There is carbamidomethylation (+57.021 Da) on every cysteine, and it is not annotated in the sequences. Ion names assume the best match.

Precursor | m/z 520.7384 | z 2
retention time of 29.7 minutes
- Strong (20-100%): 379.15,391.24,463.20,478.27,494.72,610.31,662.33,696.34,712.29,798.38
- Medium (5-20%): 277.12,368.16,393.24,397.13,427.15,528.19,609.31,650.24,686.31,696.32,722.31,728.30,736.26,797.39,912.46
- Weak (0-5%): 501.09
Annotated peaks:
- 391.24: y3
- 478.27: y4
- 609.31: y5
- 696.34: y6
- 797.39: y7
- 650.24: b6
- 463.20: internal MSPF
Hits:
* ENTSMSPFK (prob. 99%)
Modifications: none
Calculated mass: 1039.4644 Da
Explained intensity: 40%
Bond coverage: 5 of 8
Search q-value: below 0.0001
Protein match: Carbamoyltransferase (Fjoh_3910, A5FCZ2)
Residues: 149-157
Protein's organism: Flavobacterium johnsoniae
Observed mass: 1039.462 Da

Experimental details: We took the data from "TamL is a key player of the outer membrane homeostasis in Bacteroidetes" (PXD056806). Species: Flavobacterium johnsoniae. Sample conditions: medium: CYE medium. Digestion protease: trypsin. Spectrometer: timsTOF Pro.